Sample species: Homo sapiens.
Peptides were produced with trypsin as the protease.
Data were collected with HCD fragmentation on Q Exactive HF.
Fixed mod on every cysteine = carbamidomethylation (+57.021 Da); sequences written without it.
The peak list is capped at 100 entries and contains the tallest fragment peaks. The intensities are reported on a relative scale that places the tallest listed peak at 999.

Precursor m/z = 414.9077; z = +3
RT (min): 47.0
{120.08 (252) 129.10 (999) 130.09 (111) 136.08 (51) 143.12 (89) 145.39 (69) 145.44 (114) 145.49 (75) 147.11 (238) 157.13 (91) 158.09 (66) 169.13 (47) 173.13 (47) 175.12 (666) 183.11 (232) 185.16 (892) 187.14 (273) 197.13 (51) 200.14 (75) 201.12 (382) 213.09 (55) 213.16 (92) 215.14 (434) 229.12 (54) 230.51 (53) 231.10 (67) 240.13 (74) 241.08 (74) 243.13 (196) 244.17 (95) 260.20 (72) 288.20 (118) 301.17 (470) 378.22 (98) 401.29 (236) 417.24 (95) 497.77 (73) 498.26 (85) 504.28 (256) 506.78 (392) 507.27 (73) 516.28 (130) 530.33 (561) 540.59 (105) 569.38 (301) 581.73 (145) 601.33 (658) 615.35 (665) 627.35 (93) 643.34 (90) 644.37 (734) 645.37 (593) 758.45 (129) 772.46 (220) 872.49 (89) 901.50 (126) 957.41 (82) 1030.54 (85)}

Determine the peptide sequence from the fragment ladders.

Precursor m/z 414.9077 at 3+ works out to 1241.701 Da neutral mass.

y-ion ladder, read starting at the C-terminus, from H2O plus a proton (19.018):
y1 175.12: +156.10 = R
y2 288.20: +113.08 = L/I
y3 401.29: +113.09 = L/I
y4 530.33: +129.04 = E
y5 644.37: +114.04 = N
y6 772.46: +128.09 = K
y7 901.50: +129.04 = E
y8 1030.54: +129.04 = E
Last y ion to whole peptide (MH+): 212.17 = a gap that could be L/I + V

That gives [gap 212.17]EEKNELLR; these steps do not settle the rest. I and L are not distinguished.

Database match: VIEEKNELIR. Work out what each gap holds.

212.17 = VI (calculated 212.152)
Calculated mass 1241.698 Da; observed 1241.701 Da.

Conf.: 0.99
Annotated peaks: y(1)-NH3 (158.09), y(1) (175.12), a(2) (185.16), b(2) (213.16), y(2) (288.20), y(6)-NH3^2+ (378.22), y(3) (401.29), y(8)-H2O^2+ (506.78), y(8)-NH3^2+ (507.27), y(4) (530.33), y(5)-NH3 (627.35), y(5) (644.37), y(6) (772.46), y(7) (901.50), y(8) (1030.54)